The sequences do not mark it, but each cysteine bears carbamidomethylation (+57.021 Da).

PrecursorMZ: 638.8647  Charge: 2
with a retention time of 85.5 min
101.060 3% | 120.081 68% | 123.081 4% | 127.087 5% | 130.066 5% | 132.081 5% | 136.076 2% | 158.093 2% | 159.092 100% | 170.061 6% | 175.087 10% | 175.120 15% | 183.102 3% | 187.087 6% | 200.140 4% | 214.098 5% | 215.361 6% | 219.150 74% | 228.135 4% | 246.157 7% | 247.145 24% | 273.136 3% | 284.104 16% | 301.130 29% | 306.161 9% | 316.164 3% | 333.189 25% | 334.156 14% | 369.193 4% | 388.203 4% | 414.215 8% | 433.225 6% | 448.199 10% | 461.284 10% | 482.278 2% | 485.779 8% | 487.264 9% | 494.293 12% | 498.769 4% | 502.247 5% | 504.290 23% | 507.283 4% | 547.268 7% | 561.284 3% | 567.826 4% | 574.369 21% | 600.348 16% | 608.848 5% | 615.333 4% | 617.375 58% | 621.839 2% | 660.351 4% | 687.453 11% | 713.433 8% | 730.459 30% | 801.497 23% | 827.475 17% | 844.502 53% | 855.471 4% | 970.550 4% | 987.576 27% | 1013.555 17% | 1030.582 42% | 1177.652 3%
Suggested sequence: VFWNILK[Carbamyl]SAR, probability 90%
Elemental formula: C60H93N17O14 | Calculated monoisotopic mass: 1275.7088 Da | Bonds covered: 9 of 9 | Protein match: UPF0251 protein MMP0619 (MMP0619, Q6LZK8) | Residues: 69-78
Peak assignments: immonium F (120.081), y1-NH3 (158.093), immonium W (159.092), y1 (175.120), internal NI-CO (200.140), a2 (219.150), internal NI (228.135), y2 (246.157), b2 (247.145), internal WN-CO (273.136), internal WN (301.130), internal FW-CO (306.161), y3-NH3 (316.164), y3 (333.189), internal FW (334.156), internal WNI (414.215), b3 (433.225), internal FWN (448.199), y4-NH3 (487.264), y4 (504.290), b8-H2O^2+ (507.283), b4 (547.268), internal FWNI (561.284), y5-NH3 (600.348), y5 (617.375), b5 (660.351), y6-NH3 (713.433), y6 (730.459), y7-NH3 (827.475), y7 (844.502), b8-H2O (1013.555), y8 (1030.582), y9 (1177.652)

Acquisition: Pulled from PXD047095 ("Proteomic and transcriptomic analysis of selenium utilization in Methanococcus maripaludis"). Organism: Methanococcus maripaludis. Cell pellets lysed in urea/thiourea, reduced with DTT, alkylated with iodoacetamide, trypsin digested, ZipTip C18 desalted; nanoLC on Acclaim PepMap C18 with label-free DDA on a Q Exactive HF via NanoMate. The sample: strain: JJ (DSM 2067); genome: CP026606; material: cells; medium: McSe medium. The protease used was trypsin. Spectra were acquired by HCD fragmentation.